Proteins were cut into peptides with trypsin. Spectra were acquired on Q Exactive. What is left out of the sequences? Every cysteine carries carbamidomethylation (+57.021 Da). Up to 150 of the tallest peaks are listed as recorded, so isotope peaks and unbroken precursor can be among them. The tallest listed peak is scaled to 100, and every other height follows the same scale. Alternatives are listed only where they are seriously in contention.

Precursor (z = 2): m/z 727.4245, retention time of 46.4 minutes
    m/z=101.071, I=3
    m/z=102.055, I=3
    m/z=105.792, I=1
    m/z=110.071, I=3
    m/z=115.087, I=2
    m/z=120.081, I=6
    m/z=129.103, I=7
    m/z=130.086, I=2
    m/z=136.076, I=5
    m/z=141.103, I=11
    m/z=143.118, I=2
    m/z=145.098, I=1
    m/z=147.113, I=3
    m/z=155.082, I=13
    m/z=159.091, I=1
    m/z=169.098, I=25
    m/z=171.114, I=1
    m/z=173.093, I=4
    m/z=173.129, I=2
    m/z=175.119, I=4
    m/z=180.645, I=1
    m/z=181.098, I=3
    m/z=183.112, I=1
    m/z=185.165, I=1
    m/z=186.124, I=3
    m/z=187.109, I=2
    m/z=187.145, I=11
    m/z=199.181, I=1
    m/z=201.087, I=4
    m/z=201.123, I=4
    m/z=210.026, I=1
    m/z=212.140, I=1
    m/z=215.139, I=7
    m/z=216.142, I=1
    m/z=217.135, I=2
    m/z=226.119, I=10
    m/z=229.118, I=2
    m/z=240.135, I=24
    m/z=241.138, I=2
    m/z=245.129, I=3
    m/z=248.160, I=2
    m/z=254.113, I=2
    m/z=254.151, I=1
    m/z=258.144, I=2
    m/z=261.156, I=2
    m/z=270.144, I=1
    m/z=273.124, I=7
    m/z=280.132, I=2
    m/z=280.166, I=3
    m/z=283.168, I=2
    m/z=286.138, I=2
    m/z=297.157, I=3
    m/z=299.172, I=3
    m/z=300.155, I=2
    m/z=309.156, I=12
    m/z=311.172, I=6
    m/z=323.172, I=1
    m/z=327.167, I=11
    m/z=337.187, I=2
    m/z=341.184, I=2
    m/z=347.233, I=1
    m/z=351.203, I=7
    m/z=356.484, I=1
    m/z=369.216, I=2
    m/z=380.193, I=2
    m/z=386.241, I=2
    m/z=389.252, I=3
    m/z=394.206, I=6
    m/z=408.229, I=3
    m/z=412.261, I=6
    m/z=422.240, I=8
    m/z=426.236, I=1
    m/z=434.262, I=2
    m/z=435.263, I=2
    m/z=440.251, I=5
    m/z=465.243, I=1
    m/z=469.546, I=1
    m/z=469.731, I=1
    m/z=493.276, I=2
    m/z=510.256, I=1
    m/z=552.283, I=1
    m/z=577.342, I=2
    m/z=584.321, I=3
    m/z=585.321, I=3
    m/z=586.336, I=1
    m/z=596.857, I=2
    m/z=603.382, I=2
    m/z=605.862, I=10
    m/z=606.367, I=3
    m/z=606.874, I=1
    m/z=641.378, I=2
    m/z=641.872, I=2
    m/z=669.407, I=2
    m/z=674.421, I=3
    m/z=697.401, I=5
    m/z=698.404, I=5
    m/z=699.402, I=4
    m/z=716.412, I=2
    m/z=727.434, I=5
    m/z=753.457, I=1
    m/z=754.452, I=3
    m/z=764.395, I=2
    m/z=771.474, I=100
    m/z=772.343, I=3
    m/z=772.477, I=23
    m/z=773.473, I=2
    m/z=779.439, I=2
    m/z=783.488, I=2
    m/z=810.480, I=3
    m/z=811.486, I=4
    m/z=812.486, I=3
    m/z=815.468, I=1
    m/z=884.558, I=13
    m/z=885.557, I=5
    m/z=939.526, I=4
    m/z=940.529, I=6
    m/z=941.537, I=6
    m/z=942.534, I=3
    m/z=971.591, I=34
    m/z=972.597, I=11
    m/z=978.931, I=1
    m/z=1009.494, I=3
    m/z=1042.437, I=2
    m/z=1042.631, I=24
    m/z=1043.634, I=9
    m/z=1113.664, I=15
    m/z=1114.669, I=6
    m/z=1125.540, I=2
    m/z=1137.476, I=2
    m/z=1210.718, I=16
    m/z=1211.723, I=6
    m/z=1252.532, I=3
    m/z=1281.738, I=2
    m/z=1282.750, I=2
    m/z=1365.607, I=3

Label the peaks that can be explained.
y1 +R 175.119 | y3 +TI 389.252 | y5 +TL 603.382 | y6 +A 674.421 | y7 +P 771.474 | y7²⁺ 386.241 | y8 +L 884.558 | y9 +S 971.591 | y10 +A 1042.631 | y11 +A 1113.664 | y12 +P 1210.718 | y12²⁺ 605.862 | y13²⁺ +A 641.378 | b2 +AT 173.093 | b4 +AP 341.184 | y7-H2O 753.457 | y7-NH3 754.452 | y12-H2O²⁺ 596.857 | b2-H2O 155.082 | b3-H2O 226.119 | b4-H2O 323.172 | b5-H2O 394.206 | b6-H2O 465.243 | b7-H2O 552.283 | a2 145.098 | AP-CO internal 141.103 | AP internal 169.098 | SL-CO internal 173.129 | SL-H2O internal 183.112 | TL-CO internal 187.145 | SL internal 201.123 | TL internal 215.139 | APA internal 240.135 | TAP internal 270.144 | APAA internal 311.172 | PAAS internal 327.167 | ASLP internal 369.216 | PAASL internal 440.251 | TL internal M+1 216.142 | APA internal M+1 241.138 | y12²⁺ M+1 606.367 | y12²⁺ M+2 606.874 | y7 M+1 772.477 | y8 M+1 885.557 | y9 M+1 972.597 | y10 M+1 1043.634 | y11 M+1 1114.669 | y12 M+1 1211.723

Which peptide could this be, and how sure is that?
ATAPAASLPATLTIR, 99%